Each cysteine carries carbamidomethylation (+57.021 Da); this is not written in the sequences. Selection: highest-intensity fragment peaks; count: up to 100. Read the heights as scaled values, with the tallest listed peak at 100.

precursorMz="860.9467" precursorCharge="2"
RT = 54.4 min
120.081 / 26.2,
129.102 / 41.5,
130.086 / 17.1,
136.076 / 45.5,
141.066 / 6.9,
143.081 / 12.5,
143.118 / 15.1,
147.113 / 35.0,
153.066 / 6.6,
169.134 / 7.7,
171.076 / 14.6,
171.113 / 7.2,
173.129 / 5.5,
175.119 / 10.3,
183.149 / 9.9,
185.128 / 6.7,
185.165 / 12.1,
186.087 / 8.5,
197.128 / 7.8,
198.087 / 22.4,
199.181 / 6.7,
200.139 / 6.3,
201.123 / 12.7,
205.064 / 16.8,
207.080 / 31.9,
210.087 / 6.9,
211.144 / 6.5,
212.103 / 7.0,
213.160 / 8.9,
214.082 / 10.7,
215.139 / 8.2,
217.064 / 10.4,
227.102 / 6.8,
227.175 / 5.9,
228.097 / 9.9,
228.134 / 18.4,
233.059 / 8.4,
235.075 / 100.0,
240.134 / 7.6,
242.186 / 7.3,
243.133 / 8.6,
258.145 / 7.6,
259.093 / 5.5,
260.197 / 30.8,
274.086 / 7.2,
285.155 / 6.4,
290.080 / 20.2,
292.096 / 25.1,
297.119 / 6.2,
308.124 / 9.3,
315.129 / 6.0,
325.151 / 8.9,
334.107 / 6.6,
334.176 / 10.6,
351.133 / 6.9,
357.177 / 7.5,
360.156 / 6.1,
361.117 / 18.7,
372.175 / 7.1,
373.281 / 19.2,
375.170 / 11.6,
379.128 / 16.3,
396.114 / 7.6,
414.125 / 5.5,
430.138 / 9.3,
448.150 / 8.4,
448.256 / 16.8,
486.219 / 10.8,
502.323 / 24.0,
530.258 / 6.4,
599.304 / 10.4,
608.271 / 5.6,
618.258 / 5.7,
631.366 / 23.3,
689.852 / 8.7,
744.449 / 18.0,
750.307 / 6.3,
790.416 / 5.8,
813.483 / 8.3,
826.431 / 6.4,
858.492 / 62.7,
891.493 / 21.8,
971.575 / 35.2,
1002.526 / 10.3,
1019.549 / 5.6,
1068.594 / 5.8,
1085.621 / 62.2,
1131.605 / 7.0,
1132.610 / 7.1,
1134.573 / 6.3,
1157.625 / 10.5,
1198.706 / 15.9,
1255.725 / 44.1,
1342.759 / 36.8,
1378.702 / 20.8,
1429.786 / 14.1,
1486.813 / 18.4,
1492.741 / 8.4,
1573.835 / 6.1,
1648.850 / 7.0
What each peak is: 129.102 = y1-H2O+; 130.086 = y1-NH3+; 143.118 = int. GL-CO; 147.113 = y1+; 171.076 = b2-CH4SO+; 171.113 = int. GL; 199.181 = int. LL-CO; 200.139 = int. LN-CO; 207.080 = a2+; 215.139 = int. LE-CO; 217.064 = b2-H2O+; 227.175 = int. LL; 228.097 = b3-CH4SO+; 228.134 = int. LN; 235.075 = b2+; 240.134 = int. SGL-H2O; 242.186 = y2-H2O+; 243.133 = int. LE; 258.145 = int. SGL; 259.093 = int. EE; 260.197 = y2+; 274.086 = b3-H2O+; 285.155 = int. GLN; 292.096 = b3+; 315.129 = b4-CH4SO+; 351.133 = a4+; 357.177 = int. NLE; 361.117 = b4-H2O+; 372.175 = int. LEE; 373.281 = y3+; 379.128 = b4+; 448.150 = b5-H2O+; 486.219 = int. NLEE; 502.323 = y4+; 618.258 = b7-H2O+; 631.366 = y5+; 744.449 = y6+; 750.307 = b8+; 858.492 = y7+; 971.575 = y8+; 1068.594 = y9-NH3+; 1085.621 = y9+; 1198.706 = y10+; 1255.725 = y11+; 1342.759 = y12+; 1429.786 = y13+; 1486.813 = y14+; 1573.835 = y15+
Possible identities:
#1 M[Oxidation]SGSSGLNINLEELLK: 99%
Modifications: oxidation on M1 | Elemental formula: C72H125N19O27S | Calculated monoisotopic mass: 1719.8713 Da | Precursor error: +4.4 ppm | Explained intensity: 62% | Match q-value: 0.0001 | Organism: Acetivibrio thermocellus | Measured neutral mass: 1719.879 Da

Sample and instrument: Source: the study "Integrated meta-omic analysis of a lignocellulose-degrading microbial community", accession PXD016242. Sample conditions: organism: SEM1b microbial consortium (Ruminiclostridium thermocellum, Coprothermobacter proteolyticus, Methanothermobacter thermautotrophicus and others); material: cells from culture; medium: spruce cellulose medium; time: 23 h. Protease used: trypsin. Acquisition details: instrument Q Exactive, fragmentation HCD.